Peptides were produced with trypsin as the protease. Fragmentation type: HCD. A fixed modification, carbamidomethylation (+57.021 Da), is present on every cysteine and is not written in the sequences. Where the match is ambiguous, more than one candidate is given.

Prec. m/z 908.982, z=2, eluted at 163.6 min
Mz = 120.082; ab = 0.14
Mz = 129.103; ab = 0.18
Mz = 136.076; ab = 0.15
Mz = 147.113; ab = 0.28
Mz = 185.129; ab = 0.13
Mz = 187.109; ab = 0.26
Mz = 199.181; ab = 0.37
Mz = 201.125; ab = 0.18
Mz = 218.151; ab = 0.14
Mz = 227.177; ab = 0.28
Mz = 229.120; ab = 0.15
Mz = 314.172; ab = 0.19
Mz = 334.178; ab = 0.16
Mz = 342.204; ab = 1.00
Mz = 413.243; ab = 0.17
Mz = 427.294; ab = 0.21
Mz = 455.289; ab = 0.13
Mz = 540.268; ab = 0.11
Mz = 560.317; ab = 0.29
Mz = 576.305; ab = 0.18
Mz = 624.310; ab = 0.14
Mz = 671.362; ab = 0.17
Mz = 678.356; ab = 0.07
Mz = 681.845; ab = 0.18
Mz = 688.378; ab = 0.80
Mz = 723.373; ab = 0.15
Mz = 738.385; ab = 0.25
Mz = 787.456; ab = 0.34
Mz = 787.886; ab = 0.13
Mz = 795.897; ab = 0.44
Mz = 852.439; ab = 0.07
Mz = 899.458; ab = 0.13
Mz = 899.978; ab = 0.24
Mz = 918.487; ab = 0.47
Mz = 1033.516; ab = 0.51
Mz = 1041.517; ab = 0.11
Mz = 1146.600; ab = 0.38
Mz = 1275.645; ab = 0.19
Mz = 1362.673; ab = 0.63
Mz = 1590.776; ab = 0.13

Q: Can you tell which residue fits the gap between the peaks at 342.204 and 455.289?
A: The gap is 113.085, which matches leucine or isoleucine (L/I), residue mass 113.084.

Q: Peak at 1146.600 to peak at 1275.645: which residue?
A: The gap comes to 129.045. The residue that fits is glutamate (E), residue mass 129.043.

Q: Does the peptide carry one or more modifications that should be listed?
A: No, there is none to report.

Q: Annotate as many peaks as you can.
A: {"147.113": "y1 +K", "218.151": "y2 +A", "560.317": "y5 +GRE", "688.378": "y7 +GA", "918.487": "y9 +MV", "1033.516": "y10 +D", "1146.600": "y11 +L", "1275.645": "y12 +E", "1362.673": "y13 +S", "681.845": "y13^2", "738.385": "y14^2 +I", "1590.776": "y15 +D", "795.897": "y15^2", "852.439": "y16^2 +L", "227.177": "b2 +LL", "342.204": "b3 +D", "455.289": "b4 +I", "671.362": "b6 +SE", "129.103": "y1-H2O", "201.125": "y2-NH3", "199.181": "a2", "427.294": "a4", "899.978": "precursor-H2O^2", "229.120": "internal LD"}

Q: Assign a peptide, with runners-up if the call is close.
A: {"LLDISELDMVGAGREAK": "99%"}

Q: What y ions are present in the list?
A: y1, y2, y5, y7, y9, y10, y11, y12, y13, y14, y15 and y16.